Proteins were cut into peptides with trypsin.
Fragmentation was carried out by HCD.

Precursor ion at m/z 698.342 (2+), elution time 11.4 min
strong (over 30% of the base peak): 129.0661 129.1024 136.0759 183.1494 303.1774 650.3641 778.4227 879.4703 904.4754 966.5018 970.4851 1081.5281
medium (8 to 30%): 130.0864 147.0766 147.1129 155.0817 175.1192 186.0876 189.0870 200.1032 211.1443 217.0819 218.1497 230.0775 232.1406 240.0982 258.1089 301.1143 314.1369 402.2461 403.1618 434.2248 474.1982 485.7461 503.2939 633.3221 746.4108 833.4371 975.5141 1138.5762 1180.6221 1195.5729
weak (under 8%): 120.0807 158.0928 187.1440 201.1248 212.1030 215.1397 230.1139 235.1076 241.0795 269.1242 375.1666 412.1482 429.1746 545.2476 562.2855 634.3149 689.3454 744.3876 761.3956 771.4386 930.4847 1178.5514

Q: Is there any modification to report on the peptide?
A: None to report.

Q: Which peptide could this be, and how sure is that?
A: EQYAASLAQSEAK
Posterior probability: 99%
Next best: none

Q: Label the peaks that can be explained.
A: 147.1129 = y1 | 218.1497 = y2 | 434.2248 = y4 | 562.2855 = y5 | 633.3221 = y6 | 746.4108 = y7 | 833.4371 = y8 | 904.4754 = y9 | 975.5141 = y10 | 1138.5762 = y11 | 258.1089 = b2 | 129.1024 = y1-H2O | 130.0864 = y1-NH3 | 201.1248 = y2-NH3 | 240.0982 = b2-H2O | 241.0795 = b2-NH3 | 403.1618 = b3-H2O | 474.1982 = b4-H2O | 230.1139 = a2 | 136.0759 = Y immonium
Probable second peptide in the scan: GAANDSTQFTVAGR, 2+, precursor 697.84. Ions: 129.0661 = b2 | 175.1192 = y1 | 200.1032 = b3 | 232.1406 = y2 | 303.1774 = y3 | 402.2461 = y4 | 429.1746 = b5 | 503.2939 = y5 | 650.3641 = y6 | 778.4227 = y7 | 879.4703 = y8 | 966.5018 = y9 | 1081.5281 = y10 | 1195.5729 = y11